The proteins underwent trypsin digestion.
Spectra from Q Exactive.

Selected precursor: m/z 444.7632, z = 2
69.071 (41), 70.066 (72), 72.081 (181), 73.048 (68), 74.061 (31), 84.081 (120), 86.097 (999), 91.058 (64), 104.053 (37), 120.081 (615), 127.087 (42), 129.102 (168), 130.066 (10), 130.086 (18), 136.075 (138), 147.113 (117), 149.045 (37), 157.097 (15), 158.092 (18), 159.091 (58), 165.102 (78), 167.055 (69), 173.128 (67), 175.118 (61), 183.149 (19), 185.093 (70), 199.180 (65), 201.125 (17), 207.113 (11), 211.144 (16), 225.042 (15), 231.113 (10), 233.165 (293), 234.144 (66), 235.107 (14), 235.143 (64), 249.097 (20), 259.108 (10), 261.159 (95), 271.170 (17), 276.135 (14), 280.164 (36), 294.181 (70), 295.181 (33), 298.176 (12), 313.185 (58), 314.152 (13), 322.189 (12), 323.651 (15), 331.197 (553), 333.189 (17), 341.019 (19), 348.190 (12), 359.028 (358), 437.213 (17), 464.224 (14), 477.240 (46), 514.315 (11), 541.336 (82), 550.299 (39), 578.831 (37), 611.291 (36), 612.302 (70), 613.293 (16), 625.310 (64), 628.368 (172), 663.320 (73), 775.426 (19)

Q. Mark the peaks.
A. 147.11 y_1 +K | 234.14 y_2 +S | 331.20 y_3 +P | 541.34 y_5 +PL | 271.17 y_5^2+ | 628.37 y_6 +S | 775.43 y_7 +F | 261.16 b_2 +IF | 348.19 b_3 +S | 129.10 y_1-18 | 130.09 y_1-17 | 313.19 y_3-18 | 233.17 a_2 | 157.10 internal-SP-28 | 183.15 internal-PL-28 | 185.09 internal-SP | 207.11 internal-FS-28 | 211.14 internal-PL | 235.11 internal-FS | 280.16 internal-SPL-18 | 298.18 internal-SPL | 70.07 P immonium | 84.08 K-17 immonium | 86.10 L/I immonium | 120.08 F immonium

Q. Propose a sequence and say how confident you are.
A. IFSPLPSK
How sure: firm